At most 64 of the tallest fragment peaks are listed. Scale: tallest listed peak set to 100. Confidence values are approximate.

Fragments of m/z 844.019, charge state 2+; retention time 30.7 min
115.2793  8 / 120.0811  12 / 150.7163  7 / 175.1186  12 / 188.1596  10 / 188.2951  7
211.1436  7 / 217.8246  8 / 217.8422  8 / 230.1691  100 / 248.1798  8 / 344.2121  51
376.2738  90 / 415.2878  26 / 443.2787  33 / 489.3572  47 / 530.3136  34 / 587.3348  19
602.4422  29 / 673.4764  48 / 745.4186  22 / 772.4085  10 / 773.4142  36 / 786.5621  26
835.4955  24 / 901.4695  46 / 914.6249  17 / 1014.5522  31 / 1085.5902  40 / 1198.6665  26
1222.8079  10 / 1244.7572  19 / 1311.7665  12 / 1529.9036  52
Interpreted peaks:
376.2738  y_1
489.3572  y_2
602.4422  y_3
673.4764  y_4
786.5621  y_5
914.6249  y_6
1244.7572  y_9
344.2121  b_1
443.2787  b_2
530.3136  b_3
587.3348  b_4
773.4142  b_5
901.4695  b_6
1014.5522  b_7
1085.5902  b_8
1198.6665  b_9
1311.7665  b_10
415.2878  a_2
745.4186  a_5
835.4955  prec-NH3 2+
230.1691  whole tag
Peptide call: [TMT6plex]-NVSGWQIAIIK[TMT6plex]
Conf.: confident
Chemical formula: C73[13C]8H133N17[15N]2O19
Theoretical neutral mass: 1686.0234 Da
Share of listed intensity explained: 83%
Backbone bonds with an ion: 10 of 10
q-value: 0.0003
Order taken from the database: none

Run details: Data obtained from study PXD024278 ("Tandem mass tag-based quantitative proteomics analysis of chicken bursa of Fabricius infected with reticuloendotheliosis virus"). Sample: Gallus gallus. Sample conditions: strain: specific-pathogen-free chicken; material: bursa of Fabricius; fraction: 8. Proteolysis: trypsin. MS2 spectra: HCD, acquired on Q Exactive Plus.